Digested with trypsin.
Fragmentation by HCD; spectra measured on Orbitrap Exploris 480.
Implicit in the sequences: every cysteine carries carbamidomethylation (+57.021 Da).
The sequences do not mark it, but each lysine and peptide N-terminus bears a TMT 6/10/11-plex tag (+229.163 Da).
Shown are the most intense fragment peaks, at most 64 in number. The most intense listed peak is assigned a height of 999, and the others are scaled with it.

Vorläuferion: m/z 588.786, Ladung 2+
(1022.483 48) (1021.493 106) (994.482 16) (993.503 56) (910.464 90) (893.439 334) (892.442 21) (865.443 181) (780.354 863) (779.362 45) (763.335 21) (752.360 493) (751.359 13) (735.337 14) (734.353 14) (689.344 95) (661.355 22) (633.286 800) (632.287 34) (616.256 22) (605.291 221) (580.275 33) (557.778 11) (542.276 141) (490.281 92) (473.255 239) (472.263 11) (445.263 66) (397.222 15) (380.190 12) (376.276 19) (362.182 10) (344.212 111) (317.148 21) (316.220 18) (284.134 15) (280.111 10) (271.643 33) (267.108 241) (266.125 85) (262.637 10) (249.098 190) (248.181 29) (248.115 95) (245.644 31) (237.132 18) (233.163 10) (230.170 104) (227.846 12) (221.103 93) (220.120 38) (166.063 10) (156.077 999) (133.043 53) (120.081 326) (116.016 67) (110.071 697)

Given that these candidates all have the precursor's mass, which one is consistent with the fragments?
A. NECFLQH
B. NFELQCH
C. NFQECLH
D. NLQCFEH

Answer: A, NECFLQH. How many b and y ions does each candidate match? 9 for A, 3 for B, 3 for C and 4 for D.

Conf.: 99%
Peak annotations: 110.071 -> imm H, 120.081 -> imm F, 133.043 -> imm C(cam), 156.077 -> y1, 230.170 -> intact tag, 266.125 -> y2-H2O, 267.108 -> y2-NH3, 284.134 -> y2, 316.220 -> a1, 344.212 -> b1, 380.190 -> y3-NH3, 397.222 -> y3, 445.263 -> a2, 473.255 -> b2, 580.275 -> prec-NH3²⁺, 605.291 -> a3, 616.256 -> b3-NH3, 633.286 -> b3, 752.360 -> a4, 780.354 -> b4, 865.443 -> a5, 893.439 -> b5, 993.503 -> a6, 1021.493 -> b6